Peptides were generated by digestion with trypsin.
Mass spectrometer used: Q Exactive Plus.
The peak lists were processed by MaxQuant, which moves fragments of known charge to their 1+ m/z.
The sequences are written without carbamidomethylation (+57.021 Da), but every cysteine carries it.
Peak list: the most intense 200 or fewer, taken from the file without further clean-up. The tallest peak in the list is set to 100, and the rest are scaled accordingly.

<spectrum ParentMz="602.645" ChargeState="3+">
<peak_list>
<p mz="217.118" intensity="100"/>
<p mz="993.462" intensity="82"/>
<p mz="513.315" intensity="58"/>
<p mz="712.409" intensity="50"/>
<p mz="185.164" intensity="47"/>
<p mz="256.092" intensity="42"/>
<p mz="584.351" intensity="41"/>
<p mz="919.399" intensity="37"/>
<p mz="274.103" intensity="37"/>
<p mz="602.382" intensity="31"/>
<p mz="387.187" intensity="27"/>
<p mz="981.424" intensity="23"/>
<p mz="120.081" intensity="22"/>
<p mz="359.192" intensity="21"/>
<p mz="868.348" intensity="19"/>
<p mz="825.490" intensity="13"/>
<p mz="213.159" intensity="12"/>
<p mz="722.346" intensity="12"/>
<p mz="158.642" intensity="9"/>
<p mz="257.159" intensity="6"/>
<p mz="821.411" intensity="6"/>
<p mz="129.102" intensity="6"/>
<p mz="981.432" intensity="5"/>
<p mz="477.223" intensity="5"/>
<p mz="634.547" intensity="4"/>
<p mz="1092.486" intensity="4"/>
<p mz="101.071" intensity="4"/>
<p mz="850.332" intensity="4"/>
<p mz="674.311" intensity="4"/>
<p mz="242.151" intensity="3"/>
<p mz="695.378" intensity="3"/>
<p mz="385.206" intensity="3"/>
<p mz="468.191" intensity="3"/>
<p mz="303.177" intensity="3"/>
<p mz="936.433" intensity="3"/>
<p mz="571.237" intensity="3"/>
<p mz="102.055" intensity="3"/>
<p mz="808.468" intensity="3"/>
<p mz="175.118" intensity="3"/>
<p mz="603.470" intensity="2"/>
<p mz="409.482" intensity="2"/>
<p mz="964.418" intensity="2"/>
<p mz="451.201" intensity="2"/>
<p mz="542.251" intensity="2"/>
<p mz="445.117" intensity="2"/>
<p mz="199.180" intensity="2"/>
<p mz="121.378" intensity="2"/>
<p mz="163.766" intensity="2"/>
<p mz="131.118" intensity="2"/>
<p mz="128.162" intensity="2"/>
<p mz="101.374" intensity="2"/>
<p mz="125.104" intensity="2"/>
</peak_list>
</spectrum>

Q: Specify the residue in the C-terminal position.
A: Arginine, written R.

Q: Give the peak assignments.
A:
y1	175.118
y2	303.177
y4	513.315
y4++	257.159
y5	584.351
y6	712.409
y7	825.490
b7	868.348
b8	981.432
y6-NH3	695.378
y7-NH3	808.468
b7-H2O	850.332
immonium Q	101.071
immonium E	102.055
immonium F	120.081

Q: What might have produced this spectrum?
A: SCKDETFLLQAPLQR, high

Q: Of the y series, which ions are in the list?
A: y1, y2, y4, y5, y6 and y7.